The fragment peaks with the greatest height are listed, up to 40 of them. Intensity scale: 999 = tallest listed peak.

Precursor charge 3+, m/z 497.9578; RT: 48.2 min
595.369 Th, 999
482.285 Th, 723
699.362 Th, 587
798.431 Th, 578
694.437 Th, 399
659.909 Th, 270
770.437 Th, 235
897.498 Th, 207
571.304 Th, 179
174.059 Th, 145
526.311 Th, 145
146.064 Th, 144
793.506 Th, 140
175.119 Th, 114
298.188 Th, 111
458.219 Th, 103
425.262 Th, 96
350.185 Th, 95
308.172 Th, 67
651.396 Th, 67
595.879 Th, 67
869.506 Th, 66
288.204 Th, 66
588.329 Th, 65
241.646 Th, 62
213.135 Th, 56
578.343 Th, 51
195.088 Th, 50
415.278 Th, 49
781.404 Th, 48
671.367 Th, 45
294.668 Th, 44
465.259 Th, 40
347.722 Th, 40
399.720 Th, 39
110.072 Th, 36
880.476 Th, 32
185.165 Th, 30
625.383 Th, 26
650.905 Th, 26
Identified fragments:
175.119  y1
288.204  y2
425.262  y3
213.135  y3++
482.285  y4
241.646  y4++
595.369  y5
298.188  y5++
694.437  y6
347.722  y6++
793.506  y7
595.879  y10++
659.909  y11++
174.059  b1
458.219  b3
571.304  b4
699.362  b5
350.185  b5++
798.431  b6
399.720  b6++
897.498  b7
465.259  y4-NH3
578.343  y5-NH3
651.396  y11-NH3++
781.404  b6-NH3
880.476  b7-NH3
146.064  a1
671.367  a5
770.437  a6
869.506  a7
195.088  GH internal
308.172  LGH internal
526.311  QRLQ internal
110.072  H immonium
Leading candidate: [Acetyl]-MQRLQVVLGHLR (firm)
Modifications: acetylation on the N-terminus
Elemental formula: C65H114N22O16S
Precursor error: +0.8 ppm
Cleavages seen: 11 of 11
Organism: Homo sapiens
Order not shown by the fragments: none

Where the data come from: The sample comes from Homo sapiens. The proteins underwent trypsin digestion. Fragmentation = HCD.